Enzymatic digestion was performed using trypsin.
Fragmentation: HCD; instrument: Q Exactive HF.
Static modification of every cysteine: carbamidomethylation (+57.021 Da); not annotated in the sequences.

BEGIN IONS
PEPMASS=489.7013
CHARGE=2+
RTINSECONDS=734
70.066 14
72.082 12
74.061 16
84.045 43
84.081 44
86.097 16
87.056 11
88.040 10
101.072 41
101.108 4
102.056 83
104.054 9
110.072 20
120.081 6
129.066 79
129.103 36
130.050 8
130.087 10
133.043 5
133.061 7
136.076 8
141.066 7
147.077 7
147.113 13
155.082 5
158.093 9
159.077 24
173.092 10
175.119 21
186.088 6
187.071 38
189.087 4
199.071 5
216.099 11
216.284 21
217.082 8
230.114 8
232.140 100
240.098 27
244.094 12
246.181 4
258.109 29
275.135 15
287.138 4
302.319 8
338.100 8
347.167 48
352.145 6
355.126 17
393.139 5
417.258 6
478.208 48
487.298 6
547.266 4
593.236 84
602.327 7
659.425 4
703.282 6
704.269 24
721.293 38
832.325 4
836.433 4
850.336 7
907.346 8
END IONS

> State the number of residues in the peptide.
Number of residues: 9.

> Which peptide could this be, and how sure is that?
1) AGEQDMDGR [confident]

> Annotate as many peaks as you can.
84.045 -> immonium E-H2O, 88.040 -> immonium D, 101.072 -> a2, 102.056 -> immonium E, 104.054 -> immonium M, 129.066 -> b2, 158.093 -> y1-NH3, 159.077 -> internal GE-CO, 175.119 -> y1, 187.071 -> internal GE, 216.099 -> internal QD-CO, 230.114 -> a3, 232.140 -> y2, 240.098 -> b3-H2O, 244.094 -> internal QD, 258.109 -> b3, 347.167 -> y3, 352.145 -> y6-H2O^2+, 478.208 -> y4, 593.236 -> y5, 703.282 -> y6-H2O, 704.269 -> y6-NH3, 721.293 -> y6, 832.325 -> y7-H2O, 850.336 -> y7

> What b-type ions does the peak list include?
b2 and b3.

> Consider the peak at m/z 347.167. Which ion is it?
m/z 347.167, ion y3, the last 3 residues (DGR), charge 1+.

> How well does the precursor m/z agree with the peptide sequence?
A theoretical m/z of 489.7009 puts the error at +0.8 ppm.